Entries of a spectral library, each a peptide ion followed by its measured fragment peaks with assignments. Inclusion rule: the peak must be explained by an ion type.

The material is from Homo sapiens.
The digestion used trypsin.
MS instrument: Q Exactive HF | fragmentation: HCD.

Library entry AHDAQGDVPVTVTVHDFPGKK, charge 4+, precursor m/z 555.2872
209.105:27 "b2"
280.165:7 "y5-NH3++"
283.176:7 "internal PGK"
298.175:17 "internal PVT"
306.119:4 "b3-H2O"
324.130:28 "b3"
395.167:13 "b4"
429.281:27 "y4"
475.598:15 "y13+++"
475.935:16 "y13+++ 13C"
523.227:18 "b5"
563.224:6 "b6-NH3"
564.315:6 "y10++"
576.349:23 "y5"
580.251:7 "b6"
614.837:37 "y11++"
646.326:17 "b13++"
664.371:19 "y12++"
691.378:19 "y6"
695.274:100 "b7"
712.898:27 "y13++"
766.344:6 "a8"
794.340:25 "b8"
828.437:27 "y7"
927.499:15 "y8"
1028.557:36 "y9"
1127.620:6 "y10"
1228.664:20 "y11"
Estimated probability: 99%

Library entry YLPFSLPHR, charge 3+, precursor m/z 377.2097
86.096:51 "L/I immonium"
110.071:3 "H immonium"
120.081:23 "F immonium"
136.076:100 "Y immonium"
158.092:2 "y1-NH3"
173.129:3 "internal SL-CO"
175.119:20 "y1"
201.123:3 "internal SL"
205.119:3 "y3++"
217.133:36 "internal PF-CO"
235.119:2 "internal PH"
245.129:11 "internal PF"
249.160:42 "a2"
277.153:3 "b2"
285.161:6 "y7+++"
312.177:3 "y2"
314.149:8 "internal PFS-H2O"
332.160:7 "internal PFS"
392.204:9 "y3-NH3"
409.230:39 "y3"
427.233:3 "y7++"
522.312:7 "y4"
609.346:47 "y5"
756.414:32 "y6"
Estimated probability: 99%

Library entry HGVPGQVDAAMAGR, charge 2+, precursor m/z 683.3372
101.070:3 "Q immonium"
110.071:25 "H immonium"
127.086:6 "internal PG-CO"
129.102:10 "internal GV-CO"
143.081:4 "internal AA"
155.081:6 "internal PG"
157.097:2 "internal GV"
158.093:2 "y1-NH3"
167.093:2 "a2"
175.118:7 "y1"
195.088:56 "b2"
266.160:6 "a3"
276.146:44 "b3-H2O"
283.140:5 "internal PGQ"
294.156:48 "b3"
303.178:4 "y3"
497.233:2 "internal PGQVD"
505.258:2 "y5"
536.762:10 "y11++"
576.291:17 "b6"
586.295:2 "y12++"
691.319:6 "y7"
790.382:3 "b8"
918.448:2 "y9"
975.471:7 "y10"
1072.520:100 "y11"
1171.585:6 "y12"
1228.607:11 "y13"
Estimated probability: 99%